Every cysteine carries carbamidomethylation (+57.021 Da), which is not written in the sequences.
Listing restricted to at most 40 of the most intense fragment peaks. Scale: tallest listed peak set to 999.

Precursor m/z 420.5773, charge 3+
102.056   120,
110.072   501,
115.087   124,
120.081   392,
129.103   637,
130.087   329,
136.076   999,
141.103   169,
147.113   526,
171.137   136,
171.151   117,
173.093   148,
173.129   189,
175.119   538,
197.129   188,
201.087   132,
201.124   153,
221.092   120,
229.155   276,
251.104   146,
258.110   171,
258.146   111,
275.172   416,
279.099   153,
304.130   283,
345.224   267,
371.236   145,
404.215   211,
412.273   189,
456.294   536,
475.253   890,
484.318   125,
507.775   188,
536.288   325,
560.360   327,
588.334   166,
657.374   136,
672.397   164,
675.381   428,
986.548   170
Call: KELLTSIAEGAK
Confidence in the match: 99%
Alternatives: none
Elemental formula: C55H98N14O19; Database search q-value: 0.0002; Taxon: Streptomyces rimosus; Order not shown by the fragments: K1-E2, G10-A11
Peak assignments: 102.056 [E immonium] | 129.103 [y1-18] | 130.087 [y1-17] | 147.113 [y1] | 201.124 [y2-17] | 258.110 [internal AEG] | 258.146 [b2] | 275.172 [y3] | 371.236 [b3] | 404.215 [y4] | 475.253 [y5] | 484.318 [b4] | 588.334 [y6] | 672.397 [b6] | 675.381 [y7]

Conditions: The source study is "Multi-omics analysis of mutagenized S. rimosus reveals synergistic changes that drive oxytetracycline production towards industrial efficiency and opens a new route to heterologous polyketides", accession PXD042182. Source species: Streptomyces rimosus subsp. rimosus. Sample conditions: material: cells. Protease for the digest: trypsin. Recorded on Q Exactive HF. The peak lists were processed by MaxQuant, which moves fragments of known charge to their 1+ m/z.